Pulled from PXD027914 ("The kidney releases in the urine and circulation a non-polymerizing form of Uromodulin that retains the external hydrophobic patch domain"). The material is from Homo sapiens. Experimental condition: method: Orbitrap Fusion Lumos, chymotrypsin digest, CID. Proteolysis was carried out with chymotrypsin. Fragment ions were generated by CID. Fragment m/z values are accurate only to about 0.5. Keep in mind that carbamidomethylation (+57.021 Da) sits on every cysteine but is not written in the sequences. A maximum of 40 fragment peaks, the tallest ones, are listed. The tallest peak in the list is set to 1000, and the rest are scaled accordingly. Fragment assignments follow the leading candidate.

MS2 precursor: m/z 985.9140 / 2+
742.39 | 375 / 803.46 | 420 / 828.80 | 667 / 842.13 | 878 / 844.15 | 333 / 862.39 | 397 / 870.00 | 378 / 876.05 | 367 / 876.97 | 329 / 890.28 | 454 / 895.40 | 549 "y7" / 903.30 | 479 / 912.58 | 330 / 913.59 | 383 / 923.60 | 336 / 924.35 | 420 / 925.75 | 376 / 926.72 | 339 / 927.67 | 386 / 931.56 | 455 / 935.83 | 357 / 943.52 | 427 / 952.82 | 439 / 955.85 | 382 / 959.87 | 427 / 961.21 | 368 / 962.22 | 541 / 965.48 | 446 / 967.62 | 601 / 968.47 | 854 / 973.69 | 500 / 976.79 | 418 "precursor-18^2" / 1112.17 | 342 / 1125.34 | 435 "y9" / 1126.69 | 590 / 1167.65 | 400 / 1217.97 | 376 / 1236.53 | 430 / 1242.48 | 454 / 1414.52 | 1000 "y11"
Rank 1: VGEASICEDDWNSGERF
Reliability: 70%